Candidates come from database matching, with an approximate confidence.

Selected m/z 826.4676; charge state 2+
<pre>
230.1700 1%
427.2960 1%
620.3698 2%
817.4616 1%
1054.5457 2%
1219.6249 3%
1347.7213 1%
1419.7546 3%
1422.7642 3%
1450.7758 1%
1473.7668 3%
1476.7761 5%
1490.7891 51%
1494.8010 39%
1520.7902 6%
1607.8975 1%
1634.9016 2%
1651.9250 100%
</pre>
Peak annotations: [(817.4616, "precursor-H2O²⁺"), (1054.5457, "b8"), (1651.9250, "precursor")]
Candidates, best first: {"[+304.2071]-GTAVVNGEFK[+304.2071] + a sodium ion in place of a proton (+21.982 Da) (site open)": "possible"}
Measured neutral mass: 1650.921 Da

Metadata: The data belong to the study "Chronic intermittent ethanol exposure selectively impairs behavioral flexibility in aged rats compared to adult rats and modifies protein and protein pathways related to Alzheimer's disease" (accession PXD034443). This one is from Rattus norvegicus. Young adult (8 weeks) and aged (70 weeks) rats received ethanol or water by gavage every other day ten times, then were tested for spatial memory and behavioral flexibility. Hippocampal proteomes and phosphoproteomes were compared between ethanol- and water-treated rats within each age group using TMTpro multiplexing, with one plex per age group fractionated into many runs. Sample conditions: material: hippocampus; time: aged (70 weeks old at start); tmt mix: ethanol gavage and water gavage rats; fraction: 4. Peptides were produced with trypsin as the protease. Analysis was carried out on Q Exactive HF.